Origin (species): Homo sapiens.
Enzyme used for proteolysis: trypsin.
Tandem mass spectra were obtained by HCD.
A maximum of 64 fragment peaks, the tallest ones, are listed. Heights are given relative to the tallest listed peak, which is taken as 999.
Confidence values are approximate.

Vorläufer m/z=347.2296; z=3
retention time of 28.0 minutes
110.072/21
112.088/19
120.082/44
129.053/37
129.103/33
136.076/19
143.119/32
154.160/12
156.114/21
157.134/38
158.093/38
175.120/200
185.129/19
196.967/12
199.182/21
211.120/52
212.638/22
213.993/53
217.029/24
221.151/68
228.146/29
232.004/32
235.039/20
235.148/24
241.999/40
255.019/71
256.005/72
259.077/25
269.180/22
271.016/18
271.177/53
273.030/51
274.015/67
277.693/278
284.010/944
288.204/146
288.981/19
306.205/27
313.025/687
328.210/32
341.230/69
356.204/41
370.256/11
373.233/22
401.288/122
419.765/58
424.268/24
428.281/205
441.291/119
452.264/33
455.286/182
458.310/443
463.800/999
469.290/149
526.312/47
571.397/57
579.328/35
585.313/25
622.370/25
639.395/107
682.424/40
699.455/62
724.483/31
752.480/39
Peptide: LARQLGLIR (0.99)
Mods: none | Elemental formula: C46H86N16O11 | Theoretical neutral mass: 1038.6662 Da | Precursor error: +0.7 ppm | Share of listed intensity explained: 52% | Bond coverage: 8 of 8 | Species: Homo sapiens | Order not shown by the fragments: none
Assignments: immonium R-NH3 (112.088), a2 (157.134), y1-NH3 (158.093), y1 (175.120), b2 (185.129), AR internal (228.146), b4++ (235.148), y2-NH3 (271.177), y2 (288.204), b3 (341.230), ARQ internal (356.204), y3 (401.288), y7-NH3++ (419.765), y7++ (428.281), a4 (441.291), b4-NH3 (452.264), y8-NH3++ (455.286), y4 (458.310), y8++ (463.800), b4 (469.290), y5 (571.397), b6-NH3 (622.370), b6 (639.395), y6-NH3 (682.424), y6 (699.455), a7 (724.483), b7 (752.480)